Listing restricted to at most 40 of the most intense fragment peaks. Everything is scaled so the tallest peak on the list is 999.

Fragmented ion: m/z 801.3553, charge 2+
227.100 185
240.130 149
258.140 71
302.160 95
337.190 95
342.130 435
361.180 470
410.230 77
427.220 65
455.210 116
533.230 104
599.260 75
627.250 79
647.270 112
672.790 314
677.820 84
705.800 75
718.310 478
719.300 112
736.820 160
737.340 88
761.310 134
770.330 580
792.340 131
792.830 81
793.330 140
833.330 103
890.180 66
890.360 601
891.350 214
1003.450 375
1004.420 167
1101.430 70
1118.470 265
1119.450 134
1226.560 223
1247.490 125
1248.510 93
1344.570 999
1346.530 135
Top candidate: (+42.01)-SKPEDLGDANGDADR [99%]
Modifications: acetylation on the N-terminus
Precursor error: -0.3 ppm
Cleavages seen: 11 of 14
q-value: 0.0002
Labelled peaks:
227.100 → internal PE
240.130 → b_2-H2O
258.140 → b_2
337.190 → b_3-H2O
342.130 → internal PED
361.180 → y_3
455.210 → internal PEDL
533.230 → y_5
599.260 → b_5
647.270 → y_6
672.790 → y_13++
705.800 → b_14-NH3++
718.310 → y_7
736.820 → y_14++
792.340 → prec-H2O++
792.830 → prec-NH3++
793.330 → prec-NH3++ 13C
833.330 → y_8
890.360 → y_9
1003.450 → y_10
1101.430 → y_11-NH3
1118.470 → y_11
1247.490 → y_12
1344.570 → y_13

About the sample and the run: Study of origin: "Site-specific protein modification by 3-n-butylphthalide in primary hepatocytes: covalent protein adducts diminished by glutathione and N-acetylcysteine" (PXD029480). Material from Rattus norvegicus was analysed. The study compares the hepatotoxicity of 3-n-butylphthalide and its major metabolites in primary human and rat hepatocytes, and maps covalent protein adducts formed by the reactive metabolite 3-OH-NBP. It also tests whether glutathione or N-acetylcysteine reduces these adducts. The single deposited run appears to be a control sample from rat hepatocytes. Protein cleavage by trypsin. Tandem mass spectra were obtained on Q Exactive HF-X.